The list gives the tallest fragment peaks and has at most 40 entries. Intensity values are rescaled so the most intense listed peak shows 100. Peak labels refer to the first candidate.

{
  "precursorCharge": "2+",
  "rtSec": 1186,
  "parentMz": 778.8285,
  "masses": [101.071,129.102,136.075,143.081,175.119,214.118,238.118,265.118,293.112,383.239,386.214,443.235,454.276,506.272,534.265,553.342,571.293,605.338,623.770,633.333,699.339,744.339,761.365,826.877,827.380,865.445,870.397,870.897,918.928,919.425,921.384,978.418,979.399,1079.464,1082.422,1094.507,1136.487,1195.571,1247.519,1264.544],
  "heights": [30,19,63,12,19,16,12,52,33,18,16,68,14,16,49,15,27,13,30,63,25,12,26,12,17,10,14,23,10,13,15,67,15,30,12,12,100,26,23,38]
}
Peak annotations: 1136.49 is y10+ | 443.24 is y4+ | 978.42 is y8+ | 136.08 is immonium Y | 265.12 is a2+ | 1264.54 is y11+ | 293.11 is b2+ | 101.07 is immonium Q | 623.77 is y11-H2O++ | 1079.46 is y9+ | 571.29 is y5+ | 761.37 is y6+ | 1247.52 is y11-NH3+ | 175.12 is y1+ | 386.21 is y3+ | 744.34 is y6-NH3+
Leading candidate: YEQGTGC(+57.02)W(+3.99)QGPNR
Chance of being right: 0.90
Modifications: carbamidomethylation on C7 and oxidation to kynurenine on W8
Explained intensity: 58%
Bonds covered: 9 of 12
Organism: Homo sapiens
Observed mass: 1555.642 Da
Order not shown by the fragments: Y1-E2, G6-C7, P11-N12

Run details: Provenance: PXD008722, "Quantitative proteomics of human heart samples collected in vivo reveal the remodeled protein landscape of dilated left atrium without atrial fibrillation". The sample analysed here came from Homo sapiens. Experimental condition: material: right atrium biopsy; clinical group: mitral valve regurgitation; fraction: 12. The enzyme used for digestion was trypsin. Which instrument and fragmentation? Q Exactive and HCD.